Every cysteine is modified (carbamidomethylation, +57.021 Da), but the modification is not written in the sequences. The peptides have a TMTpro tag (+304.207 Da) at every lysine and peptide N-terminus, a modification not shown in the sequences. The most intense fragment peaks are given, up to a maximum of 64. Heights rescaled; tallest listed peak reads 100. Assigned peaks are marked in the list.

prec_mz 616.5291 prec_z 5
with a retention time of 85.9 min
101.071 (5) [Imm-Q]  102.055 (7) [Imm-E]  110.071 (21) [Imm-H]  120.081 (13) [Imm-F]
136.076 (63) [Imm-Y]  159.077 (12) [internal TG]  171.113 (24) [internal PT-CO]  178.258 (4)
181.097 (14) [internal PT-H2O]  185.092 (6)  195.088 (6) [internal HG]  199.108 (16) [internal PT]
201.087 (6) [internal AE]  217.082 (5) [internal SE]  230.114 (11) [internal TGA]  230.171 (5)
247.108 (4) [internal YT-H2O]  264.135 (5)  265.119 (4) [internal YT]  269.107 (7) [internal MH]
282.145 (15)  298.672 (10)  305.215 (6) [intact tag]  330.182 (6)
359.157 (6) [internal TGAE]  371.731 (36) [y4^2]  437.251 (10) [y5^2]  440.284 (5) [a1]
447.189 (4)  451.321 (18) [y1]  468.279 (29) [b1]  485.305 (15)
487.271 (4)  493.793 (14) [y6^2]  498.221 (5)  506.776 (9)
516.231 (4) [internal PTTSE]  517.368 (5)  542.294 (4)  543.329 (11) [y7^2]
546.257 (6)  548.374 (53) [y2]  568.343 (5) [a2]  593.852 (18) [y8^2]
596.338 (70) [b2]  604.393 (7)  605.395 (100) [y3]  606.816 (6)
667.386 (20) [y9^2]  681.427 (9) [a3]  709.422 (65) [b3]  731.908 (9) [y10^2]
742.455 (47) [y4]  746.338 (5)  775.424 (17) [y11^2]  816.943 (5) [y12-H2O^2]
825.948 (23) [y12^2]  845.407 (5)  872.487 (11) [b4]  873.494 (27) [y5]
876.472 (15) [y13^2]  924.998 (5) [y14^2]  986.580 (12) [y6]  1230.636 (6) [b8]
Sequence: YQLYTGAEPTTSEFTVLMHGPK
Probability correct: 0.99
Runners-up: none
PTMs: only the fixed ones | Calculated mass: 3077.6029 Da | Matched intensity: 87% | Backbone bonds with an ion: 18 of 21 | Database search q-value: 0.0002 | Protein match: Sarcalumenin (Srl, Q7TQ48) | Protein positions: 120-141 | Species: Mus musculus

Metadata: Sample organism: Mus musculus. Conditions of this sample: material: heart. Digestion was done with trypsin. Fragment spectra were generated by HCD and measured on Orbitrap Fusion Lumos.